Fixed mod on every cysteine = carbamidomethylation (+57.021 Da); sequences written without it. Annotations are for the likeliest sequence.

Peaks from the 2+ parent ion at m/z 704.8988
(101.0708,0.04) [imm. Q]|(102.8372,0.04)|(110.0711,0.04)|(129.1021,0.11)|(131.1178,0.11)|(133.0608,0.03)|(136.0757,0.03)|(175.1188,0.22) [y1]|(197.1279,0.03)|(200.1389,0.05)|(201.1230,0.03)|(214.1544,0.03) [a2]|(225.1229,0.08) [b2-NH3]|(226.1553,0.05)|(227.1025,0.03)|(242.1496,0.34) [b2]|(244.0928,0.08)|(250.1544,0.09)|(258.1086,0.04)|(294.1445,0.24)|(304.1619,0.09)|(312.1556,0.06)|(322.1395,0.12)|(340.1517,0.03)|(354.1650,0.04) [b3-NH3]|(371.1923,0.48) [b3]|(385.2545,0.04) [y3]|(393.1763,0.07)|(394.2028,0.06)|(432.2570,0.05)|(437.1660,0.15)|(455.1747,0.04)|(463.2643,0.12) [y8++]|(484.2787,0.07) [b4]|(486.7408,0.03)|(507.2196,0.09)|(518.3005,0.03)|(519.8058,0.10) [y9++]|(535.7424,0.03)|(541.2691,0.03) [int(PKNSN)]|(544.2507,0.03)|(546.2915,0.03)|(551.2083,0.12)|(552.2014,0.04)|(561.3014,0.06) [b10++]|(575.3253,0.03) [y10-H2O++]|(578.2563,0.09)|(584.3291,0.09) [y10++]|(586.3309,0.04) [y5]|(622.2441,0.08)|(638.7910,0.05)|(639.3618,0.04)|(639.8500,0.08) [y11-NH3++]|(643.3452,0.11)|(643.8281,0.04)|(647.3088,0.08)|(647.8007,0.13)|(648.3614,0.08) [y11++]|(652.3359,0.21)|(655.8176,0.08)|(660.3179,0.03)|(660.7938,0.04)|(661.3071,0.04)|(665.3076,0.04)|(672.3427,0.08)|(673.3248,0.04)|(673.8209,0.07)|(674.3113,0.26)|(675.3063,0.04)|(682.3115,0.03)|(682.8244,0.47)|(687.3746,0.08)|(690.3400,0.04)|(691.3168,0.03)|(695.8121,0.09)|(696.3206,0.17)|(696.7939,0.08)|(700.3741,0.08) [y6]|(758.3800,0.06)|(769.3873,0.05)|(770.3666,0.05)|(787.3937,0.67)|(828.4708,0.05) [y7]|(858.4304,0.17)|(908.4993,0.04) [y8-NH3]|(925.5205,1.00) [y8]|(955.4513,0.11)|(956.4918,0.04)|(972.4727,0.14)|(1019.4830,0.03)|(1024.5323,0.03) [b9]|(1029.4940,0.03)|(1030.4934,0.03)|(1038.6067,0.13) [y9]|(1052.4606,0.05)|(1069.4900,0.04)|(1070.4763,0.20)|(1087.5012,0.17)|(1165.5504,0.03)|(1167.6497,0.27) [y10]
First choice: LQELPKNSNPIR
Posterior probability: 0.99
Also possible: -
Modified residues: none
Mass error: -0.3 ppm
Backbone bonds with an ion: 10 of 11
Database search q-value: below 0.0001
Precursor neutral mass: 1407.783 Da

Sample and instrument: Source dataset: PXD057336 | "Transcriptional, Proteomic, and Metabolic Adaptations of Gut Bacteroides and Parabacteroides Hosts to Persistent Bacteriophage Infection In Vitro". Digestion: trypsin. The instrument in this experiment was Orbitrap Exploris 480; ions were fragmented by HCD.